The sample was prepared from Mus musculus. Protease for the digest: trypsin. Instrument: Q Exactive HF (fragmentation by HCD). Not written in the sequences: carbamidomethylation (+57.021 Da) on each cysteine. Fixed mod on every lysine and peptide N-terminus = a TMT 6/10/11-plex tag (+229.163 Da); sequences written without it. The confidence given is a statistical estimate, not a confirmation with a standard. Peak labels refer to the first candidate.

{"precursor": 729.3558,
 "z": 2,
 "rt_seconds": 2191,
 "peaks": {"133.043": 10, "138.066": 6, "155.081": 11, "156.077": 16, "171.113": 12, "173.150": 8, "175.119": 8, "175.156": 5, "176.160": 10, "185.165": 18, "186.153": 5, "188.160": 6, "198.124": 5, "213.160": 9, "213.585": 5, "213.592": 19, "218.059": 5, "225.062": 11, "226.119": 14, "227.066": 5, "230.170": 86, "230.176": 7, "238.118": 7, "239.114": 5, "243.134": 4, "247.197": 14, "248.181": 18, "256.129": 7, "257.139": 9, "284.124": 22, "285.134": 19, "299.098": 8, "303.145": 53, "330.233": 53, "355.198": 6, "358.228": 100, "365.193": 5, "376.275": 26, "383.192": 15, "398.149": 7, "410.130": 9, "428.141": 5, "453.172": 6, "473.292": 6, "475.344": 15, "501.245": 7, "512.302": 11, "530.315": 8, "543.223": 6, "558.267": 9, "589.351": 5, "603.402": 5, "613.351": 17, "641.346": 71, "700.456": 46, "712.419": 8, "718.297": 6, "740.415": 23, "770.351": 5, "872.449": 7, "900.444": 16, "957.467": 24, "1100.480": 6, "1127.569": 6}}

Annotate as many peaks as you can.
- 303.145: y2 +HF
- 501.245: y4 +PT
- 558.267: y5 +G
- 718.297: y6 +C
- 1100.480: y10
- 358.228: b1 +Q
- 512.302: b3 +PG
- 641.346: b4 +E
- 740.415: b5 +V
- 900.444: b6 +C
- 957.467: b7 +G
- 285.134: y2-H2O
- 330.233: a1
- 613.351: a4
- 712.419: a5
- 872.449: a6
- 238.118: internal-GPT-H2O
- 256.129: internal-GPT
- 284.124: internal-PGE
- 383.192: internal-PGEV
- 543.223: internal-PGEVC
- 133.043: Imm-C(cam)
- 230.170: whole tag

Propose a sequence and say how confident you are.
1. QPGEVCGPTHF: 0.99

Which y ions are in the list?
y2, y4, y5, y6 and y10.

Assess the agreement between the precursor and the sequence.
The m/z calculates to 729.3559, so the error is -0.1 ppm.

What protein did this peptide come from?
Basement membrane-specific heparan sulfate proteoglycan core protein (Hspg2, Q05793), residues 363 to 373.

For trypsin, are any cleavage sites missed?
No.